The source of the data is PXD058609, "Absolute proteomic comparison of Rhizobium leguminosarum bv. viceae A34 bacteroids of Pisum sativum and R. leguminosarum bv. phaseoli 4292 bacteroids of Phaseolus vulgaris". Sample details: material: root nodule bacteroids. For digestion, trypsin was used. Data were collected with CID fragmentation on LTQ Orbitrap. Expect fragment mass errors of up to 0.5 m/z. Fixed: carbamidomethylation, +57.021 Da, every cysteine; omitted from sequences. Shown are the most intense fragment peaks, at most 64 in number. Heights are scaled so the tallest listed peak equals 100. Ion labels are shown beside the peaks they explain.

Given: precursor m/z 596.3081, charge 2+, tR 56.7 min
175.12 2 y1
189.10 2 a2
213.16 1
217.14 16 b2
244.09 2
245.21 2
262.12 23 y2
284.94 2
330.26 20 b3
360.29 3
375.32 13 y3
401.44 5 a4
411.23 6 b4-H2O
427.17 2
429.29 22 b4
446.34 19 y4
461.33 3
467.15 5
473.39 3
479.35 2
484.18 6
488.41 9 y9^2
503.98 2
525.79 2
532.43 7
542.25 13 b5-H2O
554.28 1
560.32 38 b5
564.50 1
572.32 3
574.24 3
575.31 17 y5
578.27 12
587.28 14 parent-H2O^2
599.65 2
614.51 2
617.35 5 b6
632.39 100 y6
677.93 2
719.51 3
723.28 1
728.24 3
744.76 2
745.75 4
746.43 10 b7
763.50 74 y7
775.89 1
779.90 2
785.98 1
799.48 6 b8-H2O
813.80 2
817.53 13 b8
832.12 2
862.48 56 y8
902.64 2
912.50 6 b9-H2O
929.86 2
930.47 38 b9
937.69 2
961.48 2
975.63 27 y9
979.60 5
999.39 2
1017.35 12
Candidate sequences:
- SEIVMGEALSR (confidence 0.99)
Calculated monoisotopic mass: 1190.5965 Da
Precursor error: +4.3 ppm
Explained intensity: 83%
Cleavages seen: 9 of 10
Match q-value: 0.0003
Source protein: Aldo/keto reductase (GFL91_05160, A0A4R0BRY6)
Protein positions: 59-69
Organism: Rhizobium leguminosarum
Precursor neutral mass: 1190.602 Da